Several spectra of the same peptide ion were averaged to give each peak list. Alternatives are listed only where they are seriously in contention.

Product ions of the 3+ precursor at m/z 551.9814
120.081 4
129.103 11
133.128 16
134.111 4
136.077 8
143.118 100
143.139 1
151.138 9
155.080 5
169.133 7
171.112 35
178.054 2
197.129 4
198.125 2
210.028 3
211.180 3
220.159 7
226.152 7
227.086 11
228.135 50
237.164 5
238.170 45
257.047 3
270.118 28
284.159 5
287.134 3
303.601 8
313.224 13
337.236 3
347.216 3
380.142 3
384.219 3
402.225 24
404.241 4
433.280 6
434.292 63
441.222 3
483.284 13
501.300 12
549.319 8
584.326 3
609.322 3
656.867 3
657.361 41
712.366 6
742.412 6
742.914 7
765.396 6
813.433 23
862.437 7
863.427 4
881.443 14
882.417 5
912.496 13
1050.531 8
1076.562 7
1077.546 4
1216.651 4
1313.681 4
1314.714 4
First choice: AVGLPGDK[Label:2H(4)]VTYDPVSK[Label:2H(4)] [99%]
Modified residues: a SILAC label on K8 and a SILAC label on K16
Formula: C74H112[2H]8N18O24
Cleavages seen: 12 of 15
Protein match: Signal peptidase I (lepB, P00803)
Organism: Escherichia coli
Stretches of unproven order: A1-V2, G6-K8
Matched peaks:
143.118	a2
434.292	y4
228.135	b3
238.170	y2
657.361	y12²⁺
171.112	b2
402.225	internal-PGDK[Label:2H(4)]
813.433	y7
133.128	y1-H2O
912.496	y8
501.300	internal-PGDK[Label:2H(4)]V
151.138	y1
549.319	y5
136.077	immonium Y
169.133	internal-PV-CO
220.159	y2-H2O
712.366	y6
284.159	internal-PVS
155.080	internal-PG
1216.651	y11
197.129	internal-PV
134.111	y1-NH3
404.241	internal-GDK[Label:2H(4)]V
337.236	y3
380.142	internal-TYD
347.216	internal-DK[Label:2H(4)]V

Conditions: The origin of the sample is Escherichia coli. MS/MS fragmentation: HCD.